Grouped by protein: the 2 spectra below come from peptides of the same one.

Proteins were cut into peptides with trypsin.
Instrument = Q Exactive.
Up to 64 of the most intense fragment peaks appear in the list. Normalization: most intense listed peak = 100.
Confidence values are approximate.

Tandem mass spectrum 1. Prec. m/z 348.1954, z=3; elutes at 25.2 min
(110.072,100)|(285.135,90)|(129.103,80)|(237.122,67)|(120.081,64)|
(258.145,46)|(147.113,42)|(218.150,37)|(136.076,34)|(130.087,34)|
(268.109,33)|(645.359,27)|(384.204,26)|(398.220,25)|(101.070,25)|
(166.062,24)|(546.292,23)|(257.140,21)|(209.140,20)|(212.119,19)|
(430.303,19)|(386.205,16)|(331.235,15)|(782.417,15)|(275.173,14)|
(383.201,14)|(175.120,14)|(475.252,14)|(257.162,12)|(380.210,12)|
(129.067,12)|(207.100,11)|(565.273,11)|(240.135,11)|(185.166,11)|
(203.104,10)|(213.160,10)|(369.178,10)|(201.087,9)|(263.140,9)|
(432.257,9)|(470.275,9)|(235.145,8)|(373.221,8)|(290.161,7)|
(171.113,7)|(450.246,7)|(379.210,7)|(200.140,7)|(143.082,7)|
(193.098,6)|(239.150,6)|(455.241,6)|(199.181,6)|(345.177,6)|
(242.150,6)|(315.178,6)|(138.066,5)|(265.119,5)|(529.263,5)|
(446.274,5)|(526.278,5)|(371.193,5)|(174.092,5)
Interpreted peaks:
147.113  y1
275.173  y2
475.252  y4
546.292  y5
645.359  y6
782.417  y7
398.220  b3
129.103  y1-H2O
130.087  y1-NH3
257.162  y2-H2O
258.145  y2-NH3
386.205  y3-H2O
529.263  y5-NH3
383.201  y7-NH3(2+)
380.210  b3-H2O
242.150  internal-VAA
371.193  internal-VAAE
379.210  internal-HVAA
384.204  internal-FHV
455.241  internal-FHVA
110.072  H immonium
120.081  F immonium
Call: LFHVAAEQK
P(correct): 99%
Other candidates: n/a

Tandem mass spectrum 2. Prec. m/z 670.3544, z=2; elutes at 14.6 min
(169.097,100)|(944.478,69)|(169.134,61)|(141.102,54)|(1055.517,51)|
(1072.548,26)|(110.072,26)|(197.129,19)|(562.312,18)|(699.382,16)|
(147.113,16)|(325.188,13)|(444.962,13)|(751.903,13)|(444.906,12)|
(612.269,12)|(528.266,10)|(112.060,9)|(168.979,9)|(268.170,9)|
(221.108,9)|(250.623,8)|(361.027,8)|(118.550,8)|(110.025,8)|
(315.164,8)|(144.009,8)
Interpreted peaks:
147.113  y1
562.312  y5
699.382  y6
944.478  y9
1072.548  y10
169.097  b2
268.170  b3
1055.517  y10-NH3
528.266  y10-NH3(2+)
141.102  a2
169.134  internal-PV-CO
197.129  internal-PV
315.164  internal-VQS
325.188  internal-PVQ
110.072  H immonium
Call: APVQSSAHTQSVK
P(correct): 99%
Other candidates: n/a

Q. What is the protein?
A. DEAD/DEAH box helicase (HMPREF9195_00207, A0AA87NS39, Treponema medium).

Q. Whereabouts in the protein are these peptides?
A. LFHVAAEQK (222-230), APVQSSAHTQSVK (567-579).

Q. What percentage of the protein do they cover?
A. Of the 595 residues in the protein, the peptides cover 22, or 4%.